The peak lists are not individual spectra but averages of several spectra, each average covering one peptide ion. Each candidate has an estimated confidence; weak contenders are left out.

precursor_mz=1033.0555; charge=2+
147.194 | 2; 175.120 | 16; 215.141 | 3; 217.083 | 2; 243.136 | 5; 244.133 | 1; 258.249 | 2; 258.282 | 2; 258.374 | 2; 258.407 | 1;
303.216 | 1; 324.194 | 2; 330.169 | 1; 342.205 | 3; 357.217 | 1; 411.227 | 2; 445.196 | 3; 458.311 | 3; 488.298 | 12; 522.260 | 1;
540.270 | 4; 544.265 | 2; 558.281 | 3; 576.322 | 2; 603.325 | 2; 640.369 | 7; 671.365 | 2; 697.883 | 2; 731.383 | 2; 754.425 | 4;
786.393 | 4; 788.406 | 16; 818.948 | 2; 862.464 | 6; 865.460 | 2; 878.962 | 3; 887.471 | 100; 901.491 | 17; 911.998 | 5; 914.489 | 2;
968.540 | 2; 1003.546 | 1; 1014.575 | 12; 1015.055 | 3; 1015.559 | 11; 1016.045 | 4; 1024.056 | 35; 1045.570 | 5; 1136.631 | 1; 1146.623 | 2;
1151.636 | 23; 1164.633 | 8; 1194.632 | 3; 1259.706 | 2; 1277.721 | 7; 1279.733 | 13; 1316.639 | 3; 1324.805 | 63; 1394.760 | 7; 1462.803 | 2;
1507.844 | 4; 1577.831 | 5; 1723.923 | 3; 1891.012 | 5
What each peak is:
175.120 y1 +R
303.216 y2 +K
488.298 y4 +NA
603.325 y5 +D
731.383 y6 +Q
788.406 y7 +G
901.491 y8 +I
1014.575 y9 +I
1151.636 y10 +H
576.322 y10^2+
1279.733 y11 +K
640.369 y11^2+
1394.760 y12 +D
697.883 y12^2+
1507.844 y13 +L
754.425 y13^2+
818.948 y14^2+ +E
1723.923 y15 +S
862.464 y15^2+
911.998 y16^2+ +V
968.540 y17^2+ +I
243.136 b2 +EI
342.205 b3 +V
558.281 b5 +SE
671.365 b6 +L
786.393 b7 +D
914.489 b8 +K
1164.633 b10 +HI
1277.721 b11 +I
1462.803 b13 +GQ
1577.831 b14 +D
1891.012 b17 +NAK
324.194 b3-18
411.227 b4-18
540.270 b5-18
1146.623 b10-18
1259.706 b11-18
215.141 a2
1136.631 a10
1024.056 p-18^2+
217.083 int SE
244.133 int DK
330.169 int SEL
357.217 int LDK
445.196 int SELD
Shortlist:
1) EIVSELDKHIIGQDNAKR [0.99]
Matched intensity: 55%
Bond coverage: 16 of 17
Protein match: ATP-dependent protease ATPase subunit HslU (hslU, P0A6H5)
Protein positions: 8-25
Protein's organism: Escherichia coli
Stretches of unproven order: N15-A16

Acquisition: This one is from Escherichia coli. Peptide fragmentation: HCD.